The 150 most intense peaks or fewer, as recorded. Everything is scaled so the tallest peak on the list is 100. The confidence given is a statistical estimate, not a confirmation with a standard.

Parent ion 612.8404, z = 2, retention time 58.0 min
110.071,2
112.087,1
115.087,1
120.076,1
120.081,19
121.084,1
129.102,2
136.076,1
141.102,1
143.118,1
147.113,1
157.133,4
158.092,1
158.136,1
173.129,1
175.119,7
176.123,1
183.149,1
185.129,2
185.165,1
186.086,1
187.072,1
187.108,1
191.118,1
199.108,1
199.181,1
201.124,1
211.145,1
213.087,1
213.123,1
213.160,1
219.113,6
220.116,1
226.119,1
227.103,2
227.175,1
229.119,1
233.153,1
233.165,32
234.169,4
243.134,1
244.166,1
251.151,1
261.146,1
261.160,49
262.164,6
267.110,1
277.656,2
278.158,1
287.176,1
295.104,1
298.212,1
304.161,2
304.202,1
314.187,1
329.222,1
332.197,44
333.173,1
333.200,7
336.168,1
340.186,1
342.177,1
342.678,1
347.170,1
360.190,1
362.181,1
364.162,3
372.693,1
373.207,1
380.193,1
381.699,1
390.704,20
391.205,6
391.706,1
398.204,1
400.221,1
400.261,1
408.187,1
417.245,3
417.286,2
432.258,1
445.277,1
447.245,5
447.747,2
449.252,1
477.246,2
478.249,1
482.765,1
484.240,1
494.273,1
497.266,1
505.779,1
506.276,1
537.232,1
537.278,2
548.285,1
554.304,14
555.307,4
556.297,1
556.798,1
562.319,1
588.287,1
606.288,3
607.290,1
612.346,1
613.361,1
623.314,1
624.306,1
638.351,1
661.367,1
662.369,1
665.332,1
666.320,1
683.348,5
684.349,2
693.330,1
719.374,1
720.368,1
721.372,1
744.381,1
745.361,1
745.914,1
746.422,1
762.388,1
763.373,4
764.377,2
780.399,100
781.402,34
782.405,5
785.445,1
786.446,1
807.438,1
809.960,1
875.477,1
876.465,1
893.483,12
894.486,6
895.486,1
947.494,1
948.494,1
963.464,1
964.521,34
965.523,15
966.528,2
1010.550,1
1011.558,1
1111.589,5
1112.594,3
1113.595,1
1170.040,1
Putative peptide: LFALPEHLER
Estimated confidence: confident
Backbone bonds with an ion: 9 of 9
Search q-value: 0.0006
Measured neutral mass: 1223.666 Da
Order taken from the database: none
Peak labels:
* 175.12 = y_1
* 304.16 = y_2
* 417.25 = y_3
* 554.30 = y_4
* 683.35 = y_5
* 342.18 = y_5 2+
* 780.40 = y_6
* 390.70 = y_6 2+
* 893.48 = y_7
* 447.25 = y_7 2+
* 964.52 = y_8
* 482.77 = y_8 2+
* 1111.59 = y_9
* 556.30 = y_9 2+
* 261.16 = b_2
* 332.20 = b_3
* 445.28 = b_4
* 158.09 = y_1-NH3
* 400.22 = y_3-NH3
* 537.28 = y_4-NH3
* 665.33 = y_5-H2O
* 666.32 = y_5-NH3
* 333.17 = y_5-H2O 2+
* 762.39 = y_6-H2O
* 763.37 = y_6-NH3
* 381.70 = y_6-H2O 2+
* 875.48 = y_7-H2O
* 876.47 = y_7-NH3
* 947.49 = y_8-NH3
* 314.19 = b_3-H2O
* 233.17 = a_2
* 304.20 = a_3
* 417.29 = a_4
* 157.13 = int(AL-CO)
* 183.15 = int(LP-CO)
* 185.13 = int(AL)
* 191.12 = int(FA-CO)
* 199.11 = int(PE-CO)
* 211.15 = int(LP)
* 219.11 = int(FA)
* 227.10 = int(PE)
* 243.13 = int(LE)
* 251.15 = int(HL)
* 267.11 = int(EH)
* 340.19 = int(LPE)
* 362.18 = int(EHL-H2O)
* 364.16 = int(PEH)
* 380.19 = int(EHL)
* 477.25 = int(LPEH)
* 606.29 = int(PEHLE)
* 110.07 = imm(H)
* 112.09 = imm(R-NH3)
* 120.08 = imm(F)
* 121.08 = imm(F) M+1
* 158.14 = int(AL-CO) M+1
* 176.12 = y_1 M+1
* 220.12 = int(FA) M+1
* 234.17 = a_2 M+1
* 262.16 = b_2 M+1
* 333.20 = b_3 M+1
* 342.68 = y_5 2+ M+1
* 391.21 = y_6 2+ M+1
* 391.71 = y_6 2+ M+2
* 447.75 = y_7 2+ M+1
* 478.25 = int(LPEH) M+1
* 555.31 = y_4 M+1
* 556.80 = y_9 2+ M+1
* 607.29 = int(PEHLE) M+1
* 684.35 = y_5 M+1
* 764.38 = y_6-NH3 M+1
* 781.40 = y_6 M+1
* 782.41 = y_6 M+2
* 894.49 = y_7 M+1
* 895.49 = y_7 M+2
* 948.49 = y_8-NH3 M+1
* 965.52 = y_8 M+1
* 966.53 = y_8 M+2
* 1112.59 = y_9 M+1
* 1113.60 = y_9 M+2

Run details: The digesting enzyme was trypsin. Fragmentation by HCD; spectra measured on Orbitrap Exploris 480.